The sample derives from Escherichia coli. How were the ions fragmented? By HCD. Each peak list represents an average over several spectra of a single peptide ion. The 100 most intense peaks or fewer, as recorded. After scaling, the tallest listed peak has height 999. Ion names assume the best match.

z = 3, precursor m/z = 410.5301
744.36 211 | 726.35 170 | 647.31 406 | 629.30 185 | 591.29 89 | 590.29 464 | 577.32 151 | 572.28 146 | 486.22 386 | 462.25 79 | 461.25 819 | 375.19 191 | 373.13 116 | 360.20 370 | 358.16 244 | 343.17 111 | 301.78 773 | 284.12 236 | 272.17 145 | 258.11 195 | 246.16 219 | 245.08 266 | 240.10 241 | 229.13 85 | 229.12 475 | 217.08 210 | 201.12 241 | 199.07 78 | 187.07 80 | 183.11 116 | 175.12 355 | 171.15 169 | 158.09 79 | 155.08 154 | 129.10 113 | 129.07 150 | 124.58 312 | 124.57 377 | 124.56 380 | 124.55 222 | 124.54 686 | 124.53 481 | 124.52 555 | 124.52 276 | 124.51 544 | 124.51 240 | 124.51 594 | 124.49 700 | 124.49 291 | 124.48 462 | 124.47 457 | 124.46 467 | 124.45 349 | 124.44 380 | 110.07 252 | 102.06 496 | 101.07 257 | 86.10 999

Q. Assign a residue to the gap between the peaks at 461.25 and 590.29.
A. Spacing 129.04 -> glutamate (E), residue mass 129.04.

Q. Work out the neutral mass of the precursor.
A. 1228.568 Da, from (m/z − 1.00728) × 3.

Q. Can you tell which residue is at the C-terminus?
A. It is arginine (R).

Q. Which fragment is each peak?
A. {"175.12": "y1", "246.16": "y2", "360.20": "y3", "461.25": "y4", "590.29": "y5", "647.31": "y6", "744.36": "y7", "229.12": "b2", "358.16": "b3", "486.22": "b4", "158.09": "y1-17", "229.13": "y2-17", "343.17": "y3-17", "572.28": "y5-18", "629.30": "y6-18", "726.35": "y7-18", "201.12": "a2", "284.12": "int PGE", "373.13": "int DEQ", "86.10": "imm(L/I)", "101.07": "imm(Q)", "102.06": "imm(E)", "462.25": "y4 13C", "591.29": "y5 13C"}

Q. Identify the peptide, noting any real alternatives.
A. LDEQPGETNAR (very high)

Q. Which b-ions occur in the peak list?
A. b2, b3 and b4.